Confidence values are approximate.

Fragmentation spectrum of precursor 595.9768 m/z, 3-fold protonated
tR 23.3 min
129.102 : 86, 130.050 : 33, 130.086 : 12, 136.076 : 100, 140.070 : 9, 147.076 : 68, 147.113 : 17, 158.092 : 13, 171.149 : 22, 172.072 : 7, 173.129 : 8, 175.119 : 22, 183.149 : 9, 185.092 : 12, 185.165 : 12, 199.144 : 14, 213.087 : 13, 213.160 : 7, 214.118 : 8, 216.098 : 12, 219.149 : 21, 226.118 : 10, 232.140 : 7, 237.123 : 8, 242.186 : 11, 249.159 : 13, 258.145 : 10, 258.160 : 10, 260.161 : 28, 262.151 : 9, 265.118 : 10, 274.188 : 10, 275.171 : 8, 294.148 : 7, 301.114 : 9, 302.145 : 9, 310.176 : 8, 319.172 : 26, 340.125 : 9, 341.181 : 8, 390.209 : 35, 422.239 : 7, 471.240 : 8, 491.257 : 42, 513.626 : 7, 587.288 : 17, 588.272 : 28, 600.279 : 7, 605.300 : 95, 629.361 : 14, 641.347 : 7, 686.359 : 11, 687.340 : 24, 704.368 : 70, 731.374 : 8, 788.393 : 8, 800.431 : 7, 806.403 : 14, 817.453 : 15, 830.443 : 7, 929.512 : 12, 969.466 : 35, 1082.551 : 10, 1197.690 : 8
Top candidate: IKNGEYTYIVNTASGR
Conf.: 0.98
Chemical formula: C78H124N22O26; Theoretical neutral mass: 1784.9057 Da; Precursor mass error: +1.6 ppm; Explained intensity: 56%; Backbone bonds with an ion: 11 of 15; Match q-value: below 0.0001; Protein match: Carbamoyl phosphate synthase large chain (carB, B6END0); Protein positions: 1004-1019; Taxon: Aliivibrio salmonicida; Precursor neutral mass: 1784.909 Da; Order not fixed by the main ion series: I1-K2, N3-G4, E5-T7
Peak assignments: 175.119 = y1; 232.140 = y2; 319.172 = y3; 390.209 = y4; 491.257 = y5; 605.300 = y6; 704.368 = y7; 817.453 = y8; 687.340 = y12 2+; 242.186 = b2; 806.403 = b7; 969.466 = b8; 1082.551 = b9; 158.092 = y1-NH3; 302.145 = y3-NH3; 587.288 = y6-H2O; 588.272 = y6-NH3; 294.148 = y6-H2O 2+; 686.359 = y7-H2O; 800.431 = y8-NH3; 788.393 = b7-H2O; 172.072 = int(NG); 185.165 = int(IV-CO); 213.160 = int(IV); 214.118 = int(VN); 216.098 = int(NT); 237.123 = int(YT-CO); 265.118 = int(YT); 301.114 = int(NGE); 136.076 = Imm-Y

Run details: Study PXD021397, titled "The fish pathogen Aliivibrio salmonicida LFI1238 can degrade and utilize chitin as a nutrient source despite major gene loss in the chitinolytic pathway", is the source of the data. Sample from Aliivibrio salmonicida LFI1238. Conditions of this sample: strain: LFI1238; medium: minimal medium with 1% beta-chitin as sole carbon source; time: mid-exponential phase. The proteins underwent trypsin digestion. Mass spectrometer Q Exactive, fragmentation HCD.